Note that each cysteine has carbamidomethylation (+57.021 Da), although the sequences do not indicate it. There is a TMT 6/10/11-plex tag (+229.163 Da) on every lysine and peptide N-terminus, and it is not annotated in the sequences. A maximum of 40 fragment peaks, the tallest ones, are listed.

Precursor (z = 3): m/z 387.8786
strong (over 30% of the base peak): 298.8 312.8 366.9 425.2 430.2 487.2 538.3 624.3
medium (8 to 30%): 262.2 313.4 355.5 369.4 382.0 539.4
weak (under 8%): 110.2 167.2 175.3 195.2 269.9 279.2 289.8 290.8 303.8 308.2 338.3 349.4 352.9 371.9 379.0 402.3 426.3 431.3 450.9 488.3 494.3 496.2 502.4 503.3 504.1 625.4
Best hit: AEGHIYSR
Est. probability: 0.99
Also possible: -
Modified residues: only the fixed ones | Molecular formula: C48[13C]4H81N14[15N]O15 | Calculated mass: 1160.6141 Da | Precursor error: -0.1 ppm | Bond coverage: 6 of 7 | Precursor neutral mass: 1160.614 Da | Residues the ladder does not order: A1-E2
Ions assigned:
ion	m/z
imm H	110.2
y1	175.3
y2	262.2
y4(2+)	269.9
b4(2+)	312.8
y5(2+)	338.3
y6(2+)	366.9
b5(2+)	369.4
precursor-H2O(3+)	382.0
a2	402.3
y3	425.2
y3 M+1	426.3
b2	430.2
b6(2+)	450.9
b3	487.2
b3 M+1	488.3
b7(2+)	494.3
y4	538.3
y4 M+1	539.4
b4	624.3
b4 M+1	625.4

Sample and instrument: Sample species: Paratrimastix pyriformis. Experimental condition: material: cells; tmt channels: differential centrifugation subcellular fractions (LOPIT). The digesting enzyme was trypsin. Instrument used: Orbitrap Fusion. Fragmentation used: CID. Low-resolution MS/MS; allow 0.5 m/z on fragment masses.